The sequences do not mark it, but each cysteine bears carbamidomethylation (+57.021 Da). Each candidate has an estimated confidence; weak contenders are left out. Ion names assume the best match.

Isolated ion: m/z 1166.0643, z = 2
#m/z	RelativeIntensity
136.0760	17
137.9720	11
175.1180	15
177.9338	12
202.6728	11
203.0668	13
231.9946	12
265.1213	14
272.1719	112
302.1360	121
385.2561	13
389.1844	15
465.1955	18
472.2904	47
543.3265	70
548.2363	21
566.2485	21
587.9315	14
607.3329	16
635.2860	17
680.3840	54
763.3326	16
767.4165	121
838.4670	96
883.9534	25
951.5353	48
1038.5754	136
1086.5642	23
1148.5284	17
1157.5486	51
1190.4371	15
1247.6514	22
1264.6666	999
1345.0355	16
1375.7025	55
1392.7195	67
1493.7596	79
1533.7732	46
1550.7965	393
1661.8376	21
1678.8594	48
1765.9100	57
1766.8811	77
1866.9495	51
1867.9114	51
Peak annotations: 1264.6666 y12 | 1550.7965 y15 | 1038.5754 y10 | 767.4165 y7 | 302.1360 b3 | 272.1719 y2 | 838.4670 y8 | 1493.7596 y14 | 543.3265 y5 | 1392.7195 y13 | 1765.9100 y17 | 1375.7025 y13-NH3 | 680.3840 y6 | 1866.9495 y18 | 1157.5486 precursor-NH3++ | 951.5353 y9 | 1678.8594 y16 | 472.2904 y4 | 1533.7732 y15-NH3 | 1247.6514 y12-NH3 | 548.2363 b5-H2O | 566.2485 b5 | 1661.8376 y16-NH3 | 465.1955 b4 | 136.0760 Y immonium | 763.3326 b7-H2O | 175.1180 y1 | 265.1213 int(YT) | 203.0668 b2 | 385.2561 y3
ID: SDVYTSQGTQPESLASHASLPR (near certain)
Modified residues: none
Chemical formula: C98H155N29O37
Precursor mass error: +0.1 ppm
Matched intensity: 90%
Backbone bonds with an ion: 19 of 21
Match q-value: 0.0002
From protein: Transformer-2 protein homolog beta isoform X1 (LOC113491942, A0A7E5V9M5)
Location: 106-127
Observed mass: 2330.114 Da

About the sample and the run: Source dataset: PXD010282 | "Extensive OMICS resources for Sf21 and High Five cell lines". The study covers Spodoptera frugiperda and Trichoplusia ni. Recorded for this sample: strain: High Five; material: cells; extract: tryptic peptides, high pH reversed-phase prefractionated; method: MaxQuant Andromeda peak list, HCD FTMS. Enzyme used for proteolysis: trypsin. Charge deconvolution was applied to those fragments whose charge was readable.